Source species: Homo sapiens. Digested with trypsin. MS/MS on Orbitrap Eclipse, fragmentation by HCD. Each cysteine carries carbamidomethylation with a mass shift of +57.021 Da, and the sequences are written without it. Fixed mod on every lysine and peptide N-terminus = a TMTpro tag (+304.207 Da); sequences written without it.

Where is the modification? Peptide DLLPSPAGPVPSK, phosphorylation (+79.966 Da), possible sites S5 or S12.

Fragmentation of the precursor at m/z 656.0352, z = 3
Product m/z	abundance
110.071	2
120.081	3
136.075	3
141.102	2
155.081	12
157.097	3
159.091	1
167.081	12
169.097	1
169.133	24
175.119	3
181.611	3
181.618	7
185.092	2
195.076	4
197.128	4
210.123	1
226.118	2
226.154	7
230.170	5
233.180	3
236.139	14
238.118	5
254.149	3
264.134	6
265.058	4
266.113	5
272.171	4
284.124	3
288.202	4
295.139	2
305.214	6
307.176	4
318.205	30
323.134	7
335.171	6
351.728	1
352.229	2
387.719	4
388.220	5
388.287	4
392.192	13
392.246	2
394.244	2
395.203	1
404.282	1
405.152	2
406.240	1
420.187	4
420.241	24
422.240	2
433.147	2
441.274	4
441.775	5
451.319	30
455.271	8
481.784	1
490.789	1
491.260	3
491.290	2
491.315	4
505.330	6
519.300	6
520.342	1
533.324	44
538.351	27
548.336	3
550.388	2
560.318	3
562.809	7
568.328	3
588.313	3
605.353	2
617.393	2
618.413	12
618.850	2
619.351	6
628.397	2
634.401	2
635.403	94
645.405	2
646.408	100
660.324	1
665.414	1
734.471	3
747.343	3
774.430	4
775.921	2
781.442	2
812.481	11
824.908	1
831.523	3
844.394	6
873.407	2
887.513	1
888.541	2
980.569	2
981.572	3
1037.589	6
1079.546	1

S5 accounts for y3^2 at 318.205, y2 at 538.351 and y3 at 635.403, which S12 cannot do. S5 is the site: DLLPS(ph)PAGPVPSK.

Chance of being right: 99%
Marked peaks: 646.408 = b3; 635.403 = y3; 533.324 = b2; 451.319 = y1; 318.205 = y3^2; 538.351 = y2; 420.241 = b1; 169.133 = int. PV-28; 618.413 = a3; 155.081 = int. GP; 167.081 = int. PS-18; 812.481 = b5-98; 305.214 = tag ion; 1037.589 = b8-98; 505.330 = a2; 265.058 = int. PS(ph); 197.128 = int. PV; 831.523 = y5; 157.097 = int. PS-28; 254.149 = int. GPV; 734.471 = y4; 185.092 = int. PS; 628.397 = b3-18; 888.541 = y6; 980.569 = b7-98; 617.393 = y3-18; 433.147 = int. PS(ph)PA; 392.246 = a1; 226.118 = int. PAG; 422.240 = int. PAGPV; 141.102 = int. PA-28; 520.342 = y2-18; 169.097 = int. PA